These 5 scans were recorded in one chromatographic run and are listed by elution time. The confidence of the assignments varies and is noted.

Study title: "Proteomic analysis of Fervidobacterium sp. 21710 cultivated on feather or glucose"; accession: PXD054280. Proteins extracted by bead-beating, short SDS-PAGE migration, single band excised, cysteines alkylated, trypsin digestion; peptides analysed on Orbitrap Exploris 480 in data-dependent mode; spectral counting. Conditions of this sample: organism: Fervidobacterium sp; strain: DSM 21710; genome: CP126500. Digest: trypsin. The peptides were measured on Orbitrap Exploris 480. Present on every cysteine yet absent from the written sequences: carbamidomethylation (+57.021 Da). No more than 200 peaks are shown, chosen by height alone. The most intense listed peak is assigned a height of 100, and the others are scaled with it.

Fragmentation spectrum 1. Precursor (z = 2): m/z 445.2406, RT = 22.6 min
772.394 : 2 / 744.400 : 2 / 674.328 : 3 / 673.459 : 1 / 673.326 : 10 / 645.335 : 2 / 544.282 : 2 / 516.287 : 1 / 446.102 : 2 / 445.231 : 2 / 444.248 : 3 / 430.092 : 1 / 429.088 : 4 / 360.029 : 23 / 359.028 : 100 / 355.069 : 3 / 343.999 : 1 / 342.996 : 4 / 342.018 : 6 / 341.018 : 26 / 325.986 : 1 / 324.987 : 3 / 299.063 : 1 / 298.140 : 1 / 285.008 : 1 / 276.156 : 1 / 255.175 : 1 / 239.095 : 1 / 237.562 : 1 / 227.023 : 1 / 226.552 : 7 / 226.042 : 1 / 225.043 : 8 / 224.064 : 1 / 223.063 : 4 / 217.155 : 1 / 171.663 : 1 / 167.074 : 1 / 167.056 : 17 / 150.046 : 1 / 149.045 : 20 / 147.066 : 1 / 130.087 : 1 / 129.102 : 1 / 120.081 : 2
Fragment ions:
mz,ion
217.155,y2 +VV
544.282,b5
673.326,b6 +E
772.394,b7 +V
516.287,a5
645.335,a6
744.400,a7
674.328,b6 isotope
Match: RNSSVEVV (favoured)
Observed mass: 888.467 Da

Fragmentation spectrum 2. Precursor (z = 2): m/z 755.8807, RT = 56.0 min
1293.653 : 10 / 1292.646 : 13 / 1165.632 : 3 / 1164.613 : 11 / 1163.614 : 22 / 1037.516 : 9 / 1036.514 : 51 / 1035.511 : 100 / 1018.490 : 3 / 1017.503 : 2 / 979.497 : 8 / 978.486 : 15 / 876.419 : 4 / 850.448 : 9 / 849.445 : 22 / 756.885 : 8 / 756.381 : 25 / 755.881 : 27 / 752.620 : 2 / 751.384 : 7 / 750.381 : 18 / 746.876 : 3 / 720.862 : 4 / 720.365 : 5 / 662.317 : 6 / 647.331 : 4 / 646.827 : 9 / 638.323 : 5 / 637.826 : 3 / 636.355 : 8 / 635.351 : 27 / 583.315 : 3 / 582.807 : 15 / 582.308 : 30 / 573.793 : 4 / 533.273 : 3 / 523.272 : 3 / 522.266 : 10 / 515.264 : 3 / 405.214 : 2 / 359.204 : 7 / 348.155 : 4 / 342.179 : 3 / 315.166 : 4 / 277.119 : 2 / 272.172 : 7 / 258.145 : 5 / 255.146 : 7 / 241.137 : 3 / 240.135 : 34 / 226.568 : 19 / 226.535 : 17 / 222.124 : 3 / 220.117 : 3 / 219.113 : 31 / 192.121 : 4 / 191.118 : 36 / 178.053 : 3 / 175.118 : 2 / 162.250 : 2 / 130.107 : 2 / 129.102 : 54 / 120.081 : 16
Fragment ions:
mz,ion
175.118,y1 +R
272.172,y2 +P
359.204,y3 +S
522.266,y4 +Y
635.351,y5 +I
750.381,y6 +D
849.445,y7 +V
978.486,y8 +E
1035.511,y9 +G
1163.614,y10 +K
582.308,y10^2
1292.646,y11 +E
646.827,y11^2
720.365,y12^2 +F
219.113,b2 +AF
348.155,b3 +E
533.273,b5 +KG
662.317,b6 +E
876.419,b8 +VD
255.146,y2-17
342.179,y3-17
1017.503,y9-18
1018.490,y9-17
573.793,y10-17^2
637.826,y11-18^2
638.323,y11-17^2
515.264,b5-18
191.118,a2
746.876,parent-18^2
755.881,parent^2
240.135,int. EK-18
258.145,int. EK
277.119,int. FE
315.166,int. EKG
405.214,int. FEK
120.081,imm(F)
192.121,a2 isotope
220.117,b2 isotope
241.137,int. EK-18 isotope
523.272,y4 isotope
582.807,y10^2 isotope
636.355,y5 isotope
647.331,y11^2 isotope
720.862,y12^2 isotope
751.384,y6 isotope
756.381,parent^2 isotope
756.885,parent^2 2nd isotope
850.448,y7 isotope
979.497,y8 isotope
1036.514,y9 isotope
1037.516,y9 2nd isotope
1164.613,y10 isotope
1293.653,y11 isotope
Match: AFEKGEVDIYSPR (secure)
Mods: none
Matched intensity: 86%
Observed mass: 1509.747 Da

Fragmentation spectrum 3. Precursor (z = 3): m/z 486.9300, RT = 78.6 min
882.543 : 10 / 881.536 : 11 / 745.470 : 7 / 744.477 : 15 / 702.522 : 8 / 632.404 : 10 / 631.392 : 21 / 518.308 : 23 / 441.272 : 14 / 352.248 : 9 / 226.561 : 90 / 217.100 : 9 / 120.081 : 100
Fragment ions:
mz,ion
518.308,y4
631.392,y5 +L
744.477,y6 +I
881.536,y7 +H
441.272,y7^2
120.081,imm(F)
882.543,y7 isotope
Match: FDDTVHILPVFR (probable)
Mods: none
Matched intensity: 59%
Protein match: Uncharacterized protein (ENT77_00505, A0A7C4RV44)
Observed mass: 1457.768 Da

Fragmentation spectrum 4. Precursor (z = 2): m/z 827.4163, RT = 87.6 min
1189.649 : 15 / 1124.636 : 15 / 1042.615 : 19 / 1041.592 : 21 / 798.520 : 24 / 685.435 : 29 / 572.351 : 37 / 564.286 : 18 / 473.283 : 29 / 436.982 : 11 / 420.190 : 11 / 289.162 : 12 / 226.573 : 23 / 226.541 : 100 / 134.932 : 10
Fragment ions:
mz,ion
289.162,y3 +GGR
473.283,y5 +IA
572.351,y6 +V
685.435,y7 +I
798.520,y8 +L
1124.636,y11-64
Match: GTGSYM[+15.9949]NELIVIAGGR (probable)
Mods: oxidation on M6
Matched intensity: 39%
Observed mass: 1652.818 Da

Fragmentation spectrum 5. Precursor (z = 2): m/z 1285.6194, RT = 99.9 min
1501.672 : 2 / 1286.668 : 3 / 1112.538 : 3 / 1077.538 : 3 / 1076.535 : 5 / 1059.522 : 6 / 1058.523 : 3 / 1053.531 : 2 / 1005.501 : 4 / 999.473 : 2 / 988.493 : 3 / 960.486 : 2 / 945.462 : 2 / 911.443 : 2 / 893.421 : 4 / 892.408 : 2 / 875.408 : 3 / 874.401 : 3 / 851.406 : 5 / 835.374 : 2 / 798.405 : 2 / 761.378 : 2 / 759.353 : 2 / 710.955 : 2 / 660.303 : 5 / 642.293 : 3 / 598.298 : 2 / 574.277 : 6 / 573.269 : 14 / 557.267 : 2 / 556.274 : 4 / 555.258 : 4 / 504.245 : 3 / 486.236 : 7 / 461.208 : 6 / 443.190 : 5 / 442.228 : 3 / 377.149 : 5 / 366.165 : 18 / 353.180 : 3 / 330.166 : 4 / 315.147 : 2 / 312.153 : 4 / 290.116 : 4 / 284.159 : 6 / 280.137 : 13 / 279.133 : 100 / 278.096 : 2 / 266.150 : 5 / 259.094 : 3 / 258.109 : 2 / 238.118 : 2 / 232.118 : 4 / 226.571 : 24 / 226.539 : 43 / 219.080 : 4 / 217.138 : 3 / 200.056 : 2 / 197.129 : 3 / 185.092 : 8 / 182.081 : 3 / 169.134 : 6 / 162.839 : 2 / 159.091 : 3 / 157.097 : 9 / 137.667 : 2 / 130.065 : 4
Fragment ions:
mz,ion
182.081,y1 +Y
279.133,y2 +P
366.165,y3 +S
851.406,y8
461.208,b4
892.408,b8
1005.501,b9 +L
1076.535,b10 +A
443.190,b4-18
556.274,b5-18
874.401,b8-18
988.493,b9-17
1058.523,b10-18
1059.522,b10-17
217.138,a2
157.097,int. SP-28
169.134,int. PV-28
185.092,int. SP
197.129,int. PV
219.080,int. SM
258.109,int. EQ
266.150,int. SPV-18
284.159,int. SPV
290.116,int. SMA
312.153,int. IDT-18
315.147,int. QW
330.166,int. IDT
377.149,int. SMAS
442.228,int. AIEQ
486.236,int. PVSMA
557.267,int. IEQW
573.269,int. PVSMAS
159.091,imm(W)
280.137,y2 isotope
574.277,int. PVSMAS isotope
875.408,b8-18 isotope
1077.538,b10 isotope
Match: MIDTLFNGLAIEQWSPVSMASPY (probable)
Mods: none
Matched intensity: 67%
Observed mass: 2569.224 Da